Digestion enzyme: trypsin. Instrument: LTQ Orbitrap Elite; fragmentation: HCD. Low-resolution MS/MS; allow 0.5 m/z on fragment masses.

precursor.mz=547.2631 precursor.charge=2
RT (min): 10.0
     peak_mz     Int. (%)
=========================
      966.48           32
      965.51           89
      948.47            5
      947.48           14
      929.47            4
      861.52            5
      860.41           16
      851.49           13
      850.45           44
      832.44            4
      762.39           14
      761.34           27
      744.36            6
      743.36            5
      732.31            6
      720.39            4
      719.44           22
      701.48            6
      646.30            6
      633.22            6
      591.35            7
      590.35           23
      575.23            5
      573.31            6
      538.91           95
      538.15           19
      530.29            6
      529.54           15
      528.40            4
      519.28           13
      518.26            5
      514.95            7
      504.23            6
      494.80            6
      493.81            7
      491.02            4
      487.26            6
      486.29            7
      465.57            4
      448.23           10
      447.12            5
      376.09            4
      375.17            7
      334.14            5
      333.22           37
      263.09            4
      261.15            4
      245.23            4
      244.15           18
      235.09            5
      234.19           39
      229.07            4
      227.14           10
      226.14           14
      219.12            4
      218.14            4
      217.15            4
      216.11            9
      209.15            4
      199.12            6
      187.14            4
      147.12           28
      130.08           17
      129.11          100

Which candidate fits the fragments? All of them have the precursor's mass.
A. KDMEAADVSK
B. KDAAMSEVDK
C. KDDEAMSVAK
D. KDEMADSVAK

KDMEAADVSK, choice A.

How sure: almost certain, 99%
Ions assigned:
129.11,y1-H2O
147.12,y1
216.11,a2 or y2-H2O
226.14,b2-H2O
234.19,y2
244.15,b2
333.22,y3
375.17,b3
448.23,y4
486.29,b4-H2O
504.23,b4
519.28,y5
538.15,precursor-H2O^2+
573.31,y6-NH3
575.23,b5
590.35,y6
591.35,y6 isotope
646.30,b6
719.44,y7
720.39,y7 isotope
743.36,b7-H2O
744.36,b7-NH3
761.34,b7
762.39,b7 isotope
850.45,y8
851.49,y8 isotope
860.41,b8
861.52,b8 isotope
929.47,b9-H2O
947.48,b9
965.51,y9
966.48,y9 isotope